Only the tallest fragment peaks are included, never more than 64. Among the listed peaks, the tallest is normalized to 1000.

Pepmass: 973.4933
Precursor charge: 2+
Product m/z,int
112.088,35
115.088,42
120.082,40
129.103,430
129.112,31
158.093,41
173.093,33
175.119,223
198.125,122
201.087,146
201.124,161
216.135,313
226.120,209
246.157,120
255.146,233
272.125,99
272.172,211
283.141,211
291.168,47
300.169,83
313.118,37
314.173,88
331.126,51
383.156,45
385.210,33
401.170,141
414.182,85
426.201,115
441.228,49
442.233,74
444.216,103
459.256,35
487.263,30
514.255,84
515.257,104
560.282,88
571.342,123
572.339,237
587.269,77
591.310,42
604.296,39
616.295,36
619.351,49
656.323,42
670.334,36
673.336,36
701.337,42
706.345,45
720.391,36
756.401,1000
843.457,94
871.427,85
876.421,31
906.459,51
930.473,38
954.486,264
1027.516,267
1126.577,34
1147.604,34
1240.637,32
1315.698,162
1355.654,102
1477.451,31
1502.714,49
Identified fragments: 175.119 y1; 246.157 y2; 560.282 y5; 756.401 y7; 871.427 y8; 1027.516 y10; 514.255 y10++; 1126.577 y11; 1240.637 y12; 1355.654 y13; 1502.714 y14; 591.310 b5; 706.345 b6; 158.093 y1-NH3; 587.269 b11-NH3++; 201.124 a2; 272.125 int GVD; 112.088 immonium R-NH3; 120.082 immonium F; 129.112 immonium R
Leading candidate: DISKFDNVGVDPVGQEAR
How sure: probable, 90%
PTMs: none; Theoretical neutral mass: 1944.9541 Da; Share of listed intensity explained: 37%; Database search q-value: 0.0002; Observed mass: 1944.972 Da; Residues whose order the peaks leave open: D1-K4, G9-V10, P12-V13, G14-E16

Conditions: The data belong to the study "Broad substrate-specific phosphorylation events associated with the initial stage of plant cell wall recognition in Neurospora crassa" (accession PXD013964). The sample was sourced from Neurospora crassa. Conditions of this sample: strain: FGSC 2489; genotype: wild type; medium: Vogel's salts, pre-grown on 2% sucrose; treatment: cellobiose; dose: 0.5%; time: 2 minute. Cleavage enzyme: trypsin. Measured on Q Exactive.